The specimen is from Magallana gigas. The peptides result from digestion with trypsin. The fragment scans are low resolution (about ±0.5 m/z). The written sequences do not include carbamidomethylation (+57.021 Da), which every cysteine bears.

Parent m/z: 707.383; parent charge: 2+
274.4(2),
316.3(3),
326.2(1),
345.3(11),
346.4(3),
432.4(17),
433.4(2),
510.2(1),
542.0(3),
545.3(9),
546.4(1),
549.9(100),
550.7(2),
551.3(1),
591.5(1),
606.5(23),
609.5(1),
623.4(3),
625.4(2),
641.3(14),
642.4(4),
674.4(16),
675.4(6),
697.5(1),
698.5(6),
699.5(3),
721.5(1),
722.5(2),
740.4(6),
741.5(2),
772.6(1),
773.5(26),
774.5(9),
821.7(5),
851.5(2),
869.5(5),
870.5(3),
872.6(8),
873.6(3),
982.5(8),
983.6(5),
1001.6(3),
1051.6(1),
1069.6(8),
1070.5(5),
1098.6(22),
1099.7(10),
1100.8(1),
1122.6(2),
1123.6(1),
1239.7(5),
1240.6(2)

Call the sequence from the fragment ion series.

The neutral mass calculated from the precursor m/z 707.383 and charge 2+ is 1412.751 Da.

y ladder (C-terminus first), start = water + proton (19.018):
y 345.3: +326.3 = possibly Y + Y
y 432.4: +87.1 = S
y 545.3: +112.9 = L/I
y 674.4: +129.1 = E
y 773.5: +99.1 = V
y 872.6: +99.1 = V
y 1001.6: +129.0 = E
y 1098.6: +97.0 = P
Delta (MH+ - last y): 315.2 = a mass that would fit E + W

b series, N-terminal end first, starting from the mass of a proton (1.007):
b 316.3: +315.3 = a mass that would fit E + W
b 641.3: +325.0 = an unresolved gap
b 740.4: +99.1 = V
b 869.5: +129.1 = E
b 982.5: +113.0 = L/I
b 1069.6: +87.1 = S
b 1239.7: +170.1 = a mass that would fit A + V, or G + L/I
How far from the last b ion to MH+ minus water? 156.0 = R

These singly charged ions give only part of the sequence: [315.3]PEVVELS[170.1]R. L is written for L/I.

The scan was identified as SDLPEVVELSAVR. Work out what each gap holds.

Gap 315.3 -> SDL (315.143)
Gap 170.1 -> AV (170.106)
The peptide's calculated mass is 1412.751 Da.

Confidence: 0.99
Peak annotations:
345.3  y(3)
432.4  y(4)
545.3  y(5)
674.4  y(6)
773.5  y(7)
872.6  y(8)
1001.6  y(9)
1098.6  y(10)
549.9  y(10)++
606.5  y(11)++
316.3  b(3)
641.3  b(6)
740.4  b(7)
869.5  b(8)
982.5  b(9)
1069.6  b(10)
1239.7  b(12)
623.4  b(6)-H2O
851.5  b(8)-H2O
1051.6  b(10)-H2O
1122.6  b(11)-H2O
698.5  prec-H2O++
433.4  y(4) iso1
546.4  y(5) iso1
642.4  b(6) iso1
675.4  y(6) iso1
741.5  b(7) iso1
774.5  y(7) iso1
870.5  b(8) iso1
873.6  y(8) iso1
1070.5  b(10) iso1
1099.7  y(10) iso1
1240.6  b(12) iso1